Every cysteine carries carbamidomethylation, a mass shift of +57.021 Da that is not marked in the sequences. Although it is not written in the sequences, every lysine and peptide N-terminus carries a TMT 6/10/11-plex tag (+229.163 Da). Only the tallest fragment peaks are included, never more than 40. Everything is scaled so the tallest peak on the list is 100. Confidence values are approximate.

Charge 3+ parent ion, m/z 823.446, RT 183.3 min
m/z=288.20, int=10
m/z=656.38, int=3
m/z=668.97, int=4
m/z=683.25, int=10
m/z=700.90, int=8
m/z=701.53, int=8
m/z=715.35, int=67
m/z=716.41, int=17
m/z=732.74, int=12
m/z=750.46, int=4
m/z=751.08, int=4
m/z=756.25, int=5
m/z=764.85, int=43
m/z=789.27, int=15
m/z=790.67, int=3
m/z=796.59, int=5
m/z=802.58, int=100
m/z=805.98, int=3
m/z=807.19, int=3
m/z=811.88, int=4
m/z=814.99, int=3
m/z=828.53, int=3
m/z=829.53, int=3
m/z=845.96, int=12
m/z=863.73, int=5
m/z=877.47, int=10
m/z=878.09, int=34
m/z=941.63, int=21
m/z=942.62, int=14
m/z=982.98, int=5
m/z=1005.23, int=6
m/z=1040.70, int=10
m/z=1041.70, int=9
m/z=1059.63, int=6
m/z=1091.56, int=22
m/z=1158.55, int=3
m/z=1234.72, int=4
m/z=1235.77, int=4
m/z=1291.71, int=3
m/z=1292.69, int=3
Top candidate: ELGGLGM[Oxidation]LSMGHVLIPQSDLR
Posterior probability: 80%
Competing matches: ELGGLGMLSM[Oxidation]GHVLIPQSDLR (10%)
Too few site-determining ions to place the modification firmly.
From protein: Pre-mRNA-processing-splicing factor 8 (PRPF8, Q6P2Q9)
Species: Homo sapiens
Precursor neutral mass: 2467.316 Da
Peak annotations for the first candidate:
  288.20 y(2)
  683.25 y(12)²⁺
  715.35 y(6)
  716.41 y(6) isotope
  764.85 b(13)²⁺
  828.53 y(7)
  877.47 b(15)²⁺
  941.63 y(8)
  942.62 y(8) isotope
  1040.70 y(9)
  1091.56 b(19)²⁺
  1291.71 b(11)
  1292.69 b(11) isotope

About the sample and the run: Derived from Homo sapiens. The sample: run type: fraction series; strain: Jurkat; material: cells; health: T-cell acute lymphoblastic leukemia cell line; time: 4 hours; tmt channels: vehicle (DMSO) x3, ALV1 1 µM, ALV2 1 µM; fraction: 12. The peptides come from proteins digested with trypsin. Precursors were fragmented using CID; instrument: Orbitrap Fusion Lumos. Fragment masses are of low resolution, good to about 0.5 m/z.